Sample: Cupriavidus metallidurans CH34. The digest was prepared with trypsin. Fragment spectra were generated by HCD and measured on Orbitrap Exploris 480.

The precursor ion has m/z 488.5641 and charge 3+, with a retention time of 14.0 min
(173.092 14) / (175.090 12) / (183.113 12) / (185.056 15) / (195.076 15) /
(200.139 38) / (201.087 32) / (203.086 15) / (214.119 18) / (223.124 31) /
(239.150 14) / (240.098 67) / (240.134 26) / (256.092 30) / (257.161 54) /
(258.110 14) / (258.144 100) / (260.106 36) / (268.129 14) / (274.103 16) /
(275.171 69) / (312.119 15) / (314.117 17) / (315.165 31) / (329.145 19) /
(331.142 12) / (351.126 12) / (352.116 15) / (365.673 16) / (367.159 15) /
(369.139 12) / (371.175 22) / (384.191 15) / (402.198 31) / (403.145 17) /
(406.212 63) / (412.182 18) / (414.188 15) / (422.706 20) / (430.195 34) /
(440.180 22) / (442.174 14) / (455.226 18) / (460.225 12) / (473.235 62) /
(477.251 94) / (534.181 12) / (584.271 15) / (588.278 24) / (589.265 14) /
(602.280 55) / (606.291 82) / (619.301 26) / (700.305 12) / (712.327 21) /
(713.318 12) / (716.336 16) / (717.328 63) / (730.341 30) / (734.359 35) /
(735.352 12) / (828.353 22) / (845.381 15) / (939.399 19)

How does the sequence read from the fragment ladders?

The precursor ion at m/z 488.5641 carries charge 3+, so its neutral mass is 1462.670 Da.

In the y series, reading runs from the C-terminus and begins at water plus a proton (19.018):
y2 275.171: +256.153 = possibly K + Q
y3 406.212: +131.041 = M
y4 477.251: +71.039 = A
y5 606.291: +129.040 = E
y6 734.359: +128.068 = Q
Whole peptide (MH+) minus the last y ion: 729.32 = a stretch that the mass alone does not identify

b ladder from the N-terminus, baseline proton = 1.007:
b2 200.139: +199.132 = possibly A + K
b3 315.165: +115.026 = D
b4 402.198: +87.033 = S
b5 473.235: +71.037 = A
b6 602.280: +129.045 = E
b7 730.341: +128.061 = Q

These singly charged ions give only part of the sequence: (199.132 Da)DSAEQQEAM(256.153 Da).

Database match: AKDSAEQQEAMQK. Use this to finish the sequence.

AK accounts for the 199.132 gap (calc. 199.132).
QK accounts for the 256.153 gap (calc. 256.154).
Its calculated mass is 1462.672 Da, and the precursor gives 1462.670.

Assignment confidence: firm, 99%
Labelled peaks: {"275.171": "y2", "406.212": "y3", "477.251": "y4", "606.291": "y5", "734.359": "y6", "200.139": "b2", "315.165": "b3", "402.198": "b4", "473.235": "b5", "602.280": "b6", "730.341": "b7", "365.673": "b7^2+", "257.161": "y2-H2O", "258.144": "y2-NH3", "460.225": "y4-NH3", "588.278": "y5-H2O", "589.265": "y5-NH3", "716.336": "y6-H2O", "717.328": "y6-NH3", "845.381": "y7-NH3", "422.706": "y7-H2O^2+", "183.113": "b2-NH3", "384.191": "b4-H2O", "455.226": "b5-H2O", "584.271": "b6-H2O", "712.327": "b7-H2O", "713.318": "b7-NH3", "173.092": "internal AE-CO", "175.090": "internal AM-CO", "201.087": "internal AE", "203.086": "internal AM", "240.098": "internal EQ-H2O", "256.092": "internal DSA-H2O", "258.110": "internal EQ", "260.106": "internal MQ", "274.103": "internal DSA", "329.145": "internal AEQ", "331.142": "internal AMQ", "403.145": "internal DSAE"}